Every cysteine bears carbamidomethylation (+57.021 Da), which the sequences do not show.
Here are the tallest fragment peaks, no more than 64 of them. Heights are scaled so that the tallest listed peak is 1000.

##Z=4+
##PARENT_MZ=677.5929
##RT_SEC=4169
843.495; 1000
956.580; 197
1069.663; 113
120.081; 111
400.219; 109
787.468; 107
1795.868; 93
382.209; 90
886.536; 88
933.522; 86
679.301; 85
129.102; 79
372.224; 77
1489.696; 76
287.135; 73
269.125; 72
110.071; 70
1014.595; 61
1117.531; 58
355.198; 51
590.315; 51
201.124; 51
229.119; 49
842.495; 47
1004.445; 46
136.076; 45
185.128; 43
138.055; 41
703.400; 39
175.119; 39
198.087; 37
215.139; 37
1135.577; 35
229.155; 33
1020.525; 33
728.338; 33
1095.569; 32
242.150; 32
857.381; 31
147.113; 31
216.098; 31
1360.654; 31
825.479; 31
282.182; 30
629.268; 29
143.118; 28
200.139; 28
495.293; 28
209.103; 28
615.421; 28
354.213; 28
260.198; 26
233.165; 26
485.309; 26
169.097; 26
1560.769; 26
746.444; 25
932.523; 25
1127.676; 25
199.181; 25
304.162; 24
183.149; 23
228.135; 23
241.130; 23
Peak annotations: y1 at 147.113 | y2 at 260.198 | y5 at 590.315 | y6 at 703.400 | y9 at 1020.525 | b2 at 209.103 | b6 at 629.268 | b7 at 728.338 | b8 at 857.381 | b9 at 1004.445 | b10 at 1117.531 | b12 at 1360.654 | b13 at 1489.696 | y1-H2O at 129.102 | imm H at 110.071 | imm F at 120.081
Top candidate: HAESFGVEFLKDEVVSTELSQDLK
Confidence: near certain, 99%
Formula: C120H187N29O42
Theoretical neutral mass: 2706.3388 Da
Mass error: +1.3 ppm
Bond coverage: 13 of 23
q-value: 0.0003
Measured neutral mass: 2706.342 Da

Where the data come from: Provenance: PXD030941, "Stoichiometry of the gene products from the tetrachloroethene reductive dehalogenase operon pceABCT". The digest was prepared with trypsin. Acquired on Orbitrap Exploris 480.